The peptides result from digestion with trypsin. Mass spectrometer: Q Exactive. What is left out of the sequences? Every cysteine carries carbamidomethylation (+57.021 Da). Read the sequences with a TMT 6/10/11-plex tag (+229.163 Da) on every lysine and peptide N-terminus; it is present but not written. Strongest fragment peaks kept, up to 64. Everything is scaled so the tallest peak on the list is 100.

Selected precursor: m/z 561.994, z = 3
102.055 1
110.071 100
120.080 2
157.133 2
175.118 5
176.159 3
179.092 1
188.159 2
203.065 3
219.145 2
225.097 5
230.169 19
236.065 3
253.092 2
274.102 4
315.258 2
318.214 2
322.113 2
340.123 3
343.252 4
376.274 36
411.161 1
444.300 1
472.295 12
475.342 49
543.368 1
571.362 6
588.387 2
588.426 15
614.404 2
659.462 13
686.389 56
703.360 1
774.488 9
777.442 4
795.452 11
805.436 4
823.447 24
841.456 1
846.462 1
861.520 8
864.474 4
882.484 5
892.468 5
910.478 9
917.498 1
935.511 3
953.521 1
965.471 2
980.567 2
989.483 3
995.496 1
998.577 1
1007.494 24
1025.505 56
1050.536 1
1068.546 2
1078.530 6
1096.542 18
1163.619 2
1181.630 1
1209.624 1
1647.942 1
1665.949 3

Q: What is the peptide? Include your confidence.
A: LEVDHSDAIVK
Match probability: 99%

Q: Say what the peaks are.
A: 102.055 imm. E | 110.071 imm. H | 203.065 SD internal | 225.097 HS internal | 230.169 tag ion | 253.092 DH internal | 274.102 SDA internal | 315.258 a1 | 322.113 DHS-H2O internal | 340.123 DHS internal | 343.252 b1 | 376.274 y1 | 411.161 HSDA internal | 444.300 a2 | 472.295 b2 | 475.342 y2 | 543.368 a3 | 571.362 b3 | 588.426 y3 | 659.462 y4 | 686.389 b4 | 774.488 y5 | 795.452 a5 | 805.436 b5-H2O | 823.447 b5 | 861.520 y6 | 882.484 a6 | 892.468 b6-H2O | 910.478 b6 | 980.567 y7-H2O | 998.577 y7 | 1007.494 b7-H2O | 1025.505 b7 | 1068.546 a8 | 1078.530 b8-H2O | 1096.542 b8 | 1181.630 a9 | 1209.624 b9

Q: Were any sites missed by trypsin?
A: No missed sites.

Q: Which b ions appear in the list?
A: b1, b2, b3, b4, b5, b6, b7, b8 and b9.

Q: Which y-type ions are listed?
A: y1, y2, y3, y4, y5, y6 and y7.

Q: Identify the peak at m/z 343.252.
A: m/z: 343.252 | Ion: b1 | Description: the first residue (L), charge 1+